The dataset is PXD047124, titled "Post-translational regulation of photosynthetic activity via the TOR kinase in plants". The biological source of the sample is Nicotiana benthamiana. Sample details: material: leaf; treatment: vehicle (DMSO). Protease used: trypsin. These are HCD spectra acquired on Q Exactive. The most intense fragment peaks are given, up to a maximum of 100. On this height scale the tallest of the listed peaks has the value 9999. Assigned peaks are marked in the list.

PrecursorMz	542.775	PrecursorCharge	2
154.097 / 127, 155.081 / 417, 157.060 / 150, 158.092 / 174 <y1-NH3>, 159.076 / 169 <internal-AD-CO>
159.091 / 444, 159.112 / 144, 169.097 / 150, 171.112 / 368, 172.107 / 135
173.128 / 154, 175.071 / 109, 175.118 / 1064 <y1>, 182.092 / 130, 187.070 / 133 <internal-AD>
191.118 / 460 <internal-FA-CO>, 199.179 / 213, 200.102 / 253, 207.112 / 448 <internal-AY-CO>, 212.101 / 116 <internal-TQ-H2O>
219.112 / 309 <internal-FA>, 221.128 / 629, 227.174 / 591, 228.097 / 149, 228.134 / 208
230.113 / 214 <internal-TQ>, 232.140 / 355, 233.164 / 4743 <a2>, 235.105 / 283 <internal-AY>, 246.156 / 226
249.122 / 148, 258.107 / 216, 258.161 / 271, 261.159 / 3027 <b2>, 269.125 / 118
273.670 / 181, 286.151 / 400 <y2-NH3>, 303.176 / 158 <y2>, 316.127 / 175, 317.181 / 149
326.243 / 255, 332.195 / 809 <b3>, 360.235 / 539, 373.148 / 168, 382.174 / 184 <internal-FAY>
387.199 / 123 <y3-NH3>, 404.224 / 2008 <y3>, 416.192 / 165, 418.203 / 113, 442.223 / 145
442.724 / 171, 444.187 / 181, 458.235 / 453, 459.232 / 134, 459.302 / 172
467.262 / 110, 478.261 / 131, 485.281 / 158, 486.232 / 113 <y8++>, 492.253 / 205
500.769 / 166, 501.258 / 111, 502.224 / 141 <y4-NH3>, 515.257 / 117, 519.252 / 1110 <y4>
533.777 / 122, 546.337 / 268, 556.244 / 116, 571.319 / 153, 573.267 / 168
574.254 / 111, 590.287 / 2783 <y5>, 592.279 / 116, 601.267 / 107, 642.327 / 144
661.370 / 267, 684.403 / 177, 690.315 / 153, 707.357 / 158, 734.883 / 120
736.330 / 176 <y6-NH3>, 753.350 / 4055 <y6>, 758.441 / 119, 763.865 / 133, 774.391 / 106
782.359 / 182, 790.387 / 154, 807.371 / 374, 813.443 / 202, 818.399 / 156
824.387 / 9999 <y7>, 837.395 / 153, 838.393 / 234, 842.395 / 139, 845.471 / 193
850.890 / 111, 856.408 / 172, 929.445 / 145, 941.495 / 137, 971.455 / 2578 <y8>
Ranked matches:
1) IFAYADTQR: 99%
Modified residues: none | Molecular formula: C49H73N13O15 | Cleavages seen: 8 of 8 | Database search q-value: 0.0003 | Residues whose order the peaks leave open: none